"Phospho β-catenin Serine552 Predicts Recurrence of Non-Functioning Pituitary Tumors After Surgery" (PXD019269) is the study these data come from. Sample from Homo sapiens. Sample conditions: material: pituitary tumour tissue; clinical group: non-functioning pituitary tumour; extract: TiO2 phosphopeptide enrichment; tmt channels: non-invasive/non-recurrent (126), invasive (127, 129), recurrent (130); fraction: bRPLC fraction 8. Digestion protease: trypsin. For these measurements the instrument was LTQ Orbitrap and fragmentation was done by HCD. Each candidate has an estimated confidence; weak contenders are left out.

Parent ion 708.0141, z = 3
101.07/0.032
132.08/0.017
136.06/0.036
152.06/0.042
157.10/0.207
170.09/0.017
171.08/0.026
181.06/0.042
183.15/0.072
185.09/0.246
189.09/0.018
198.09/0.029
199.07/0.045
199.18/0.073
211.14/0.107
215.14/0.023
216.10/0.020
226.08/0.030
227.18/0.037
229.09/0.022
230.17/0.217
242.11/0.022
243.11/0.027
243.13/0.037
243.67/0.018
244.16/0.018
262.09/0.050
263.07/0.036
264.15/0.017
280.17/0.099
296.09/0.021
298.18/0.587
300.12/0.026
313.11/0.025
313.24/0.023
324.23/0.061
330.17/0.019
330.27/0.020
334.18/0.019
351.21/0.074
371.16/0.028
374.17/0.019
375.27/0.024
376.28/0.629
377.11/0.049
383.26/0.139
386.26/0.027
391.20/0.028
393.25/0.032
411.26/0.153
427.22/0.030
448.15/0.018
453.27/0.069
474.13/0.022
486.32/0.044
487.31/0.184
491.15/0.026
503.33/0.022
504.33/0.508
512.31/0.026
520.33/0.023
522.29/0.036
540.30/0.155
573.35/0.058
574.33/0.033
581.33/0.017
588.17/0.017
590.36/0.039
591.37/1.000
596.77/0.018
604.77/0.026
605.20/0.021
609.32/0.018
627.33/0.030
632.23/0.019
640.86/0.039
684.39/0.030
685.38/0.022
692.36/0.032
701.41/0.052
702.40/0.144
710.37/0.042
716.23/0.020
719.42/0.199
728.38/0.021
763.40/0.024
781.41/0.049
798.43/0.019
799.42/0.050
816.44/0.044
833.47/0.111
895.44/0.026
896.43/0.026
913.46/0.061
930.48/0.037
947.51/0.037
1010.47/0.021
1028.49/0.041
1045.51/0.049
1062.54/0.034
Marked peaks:
376.28  y1
504.33  y2
591.37  y3
719.42  y4
833.47  y5
947.51  y6
1062.54  y7
185.09  b2
298.18  b3
411.26  b4
540.30  b5
627.33  b6
728.38  b7
799.42  b8
913.46  b9
486.32  y2-H2O
487.31  y2-NH3
244.16  y2-NH3²⁺
573.35  y3-H2O
574.33  y3-NH3
701.41  y4-H2O
702.40  y4-NH3
351.21  y4-H2O²⁺
816.44  y5-NH3
930.48  y6-NH3
1045.51  y7-NH3
596.77  y8-NH3²⁺
280.17  b3-H2O
393.25  b4-H2O
522.29  b5-H2O
609.32  b6-H2O
710.37  b7-H2O
781.41  b8-H2O
895.44  b9-H2O
896.43  b9-NH3
157.10  a2
383.26  a4
512.31  a5
171.08  internal ST-H2O
183.15  internal PL-CO
189.09  internal ST
198.09  internal QS-H2O
199.18  internal LI-CO
211.14  internal PL
215.14  internal IE-CO
216.10  internal QS
227.18  internal LI
229.09  internal NN
243.11  internal NQ
243.13  internal IE
262.09  internal NM(ox)
263.07  internal M(ox)D
324.23  internal PLI
330.17  internal IES
374.17  internal STAN
377.11  internal NM(ox)D
448.15  internal ANM(ox)D
453.27  internal PLIE
491.15  internal NM(ox)DN
101.07  Q immonium
230.17  cleaved tag
Shortlist:
1) SPLIESTANM(ox)DNNQSQK(tmt), 99%
Mods: oxidation on M10 and a TMT 6/10/11-plex tag on K17
Formula: C83[13C]4H145N24[15N]O34S
Mass error: -0.3 ppm
Share of listed intensity explained: 86%
Protein match: Protein phosphatase 1 regulatory subunit 12A (PPP1R12A, O14974)
Residues: 299-315
Species: Homo sapiens
Precursor neutral mass: 2121.020 Da
Order not fixed by the main ion series: S1-P2